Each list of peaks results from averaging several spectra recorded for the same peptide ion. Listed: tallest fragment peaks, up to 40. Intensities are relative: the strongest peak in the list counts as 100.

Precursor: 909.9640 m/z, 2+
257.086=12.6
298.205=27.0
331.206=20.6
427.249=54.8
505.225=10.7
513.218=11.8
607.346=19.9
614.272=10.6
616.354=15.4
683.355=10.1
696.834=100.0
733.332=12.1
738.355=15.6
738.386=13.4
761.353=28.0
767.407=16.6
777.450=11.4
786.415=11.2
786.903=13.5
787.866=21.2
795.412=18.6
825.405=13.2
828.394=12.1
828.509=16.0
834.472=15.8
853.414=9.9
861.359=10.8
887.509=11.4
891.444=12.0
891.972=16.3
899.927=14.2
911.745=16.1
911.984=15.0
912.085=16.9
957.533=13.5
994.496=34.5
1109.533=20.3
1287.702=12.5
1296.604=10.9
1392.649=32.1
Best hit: IIAEPWDC(cam)GGLYLVGR, probability 99%
Modifications: carbamidomethylation on C8 | Elemental formula: C83H127N21O23S | Calculated mass: 1817.9134 Da | Bonds covered: 9 of 15
Assignments: 696.834 y12²⁺; 427.249 b4; 994.496 y9; 1392.649 y12; 761.353 y13²⁺; 298.205 b3; 787.866 y14-H2O²⁺; 331.206 y3; 1109.533 y10; 607.346 y5; 834.472 y8; 825.405 b7; 777.450 y7; 853.414 y15²⁺

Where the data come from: The sample was sourced from Zea mays. Fragmentation was carried out by CID.